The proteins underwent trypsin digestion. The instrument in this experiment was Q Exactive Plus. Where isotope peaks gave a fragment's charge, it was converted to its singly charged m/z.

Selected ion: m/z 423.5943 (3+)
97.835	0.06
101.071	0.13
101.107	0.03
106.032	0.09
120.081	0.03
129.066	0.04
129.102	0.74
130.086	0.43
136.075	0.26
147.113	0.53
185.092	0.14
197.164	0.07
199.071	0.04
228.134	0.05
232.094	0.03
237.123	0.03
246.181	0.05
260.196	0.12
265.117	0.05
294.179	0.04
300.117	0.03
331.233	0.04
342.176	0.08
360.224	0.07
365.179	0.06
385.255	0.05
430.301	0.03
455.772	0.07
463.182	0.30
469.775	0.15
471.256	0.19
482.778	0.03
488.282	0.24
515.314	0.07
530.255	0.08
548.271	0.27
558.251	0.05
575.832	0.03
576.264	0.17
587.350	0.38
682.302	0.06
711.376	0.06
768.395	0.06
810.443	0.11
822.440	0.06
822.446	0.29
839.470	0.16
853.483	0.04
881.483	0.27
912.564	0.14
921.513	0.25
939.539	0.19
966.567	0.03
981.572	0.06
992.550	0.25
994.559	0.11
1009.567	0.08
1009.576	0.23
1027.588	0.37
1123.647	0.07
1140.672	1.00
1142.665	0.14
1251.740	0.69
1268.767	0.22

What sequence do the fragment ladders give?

Taking the precursor at m/z 423.5943 with its charge of 3+, we get a neutral mass of 1267.761 Da.

The y ladder begins at 19.018 (water plus a proton) and is read from the C-terminus:
y1 147.113: +128.095 = K
y2 260.196: +113.083 = L/I
y3 331.233: +71.037 = A
y4 430.301: +99.068 = V
y 912.564: +482.263 = a gap, left open
y 1027.588: +115.024 = D
y 1140.672: +113.084 = L/I
Subtract the last y ion from the whole peptide (MH+): 128.10 = K

b series, N-terminal end first, starting from the mass of a proton (1.007):
b 839.470: +838.463 = a gap, left open
b 1009.576: +170.106 = possibly A + V, or G + L/I
Last b ion to MH+ minus water: 241.18 = possibly K + L/I

These singly charged ions give only part of the sequence: KLD(482.263 Da)VALK. I and L are not distinguished.

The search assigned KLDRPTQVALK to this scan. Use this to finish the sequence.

Gap 482.263 -> RPTQ (482.260)
The whole peptide comes to 1267.761 Da, against 1267.761 measured.

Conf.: highly likely
Runners-up: KLDRPTQVAIK, less likely
Peaks accounted for for the leading candidate: 101.071 -> immonium Q, 101.107 -> a1, 129.102 -> y1-H2O, 130.086 -> y1-NH3, 147.113 -> y1, 260.196 -> y2, 331.233 -> y3, 430.301 -> y4, 469.775 -> b8²⁺, 822.446 -> b7-NH3, 839.470 -> b7, 912.564 -> y8, 921.513 -> b8-NH3, 992.550 -> b9-NH3, 1009.576 -> b9, 1027.588 -> y9, 1123.647 -> y10-NH3, 1140.672 -> y10, 1268.767 -> prec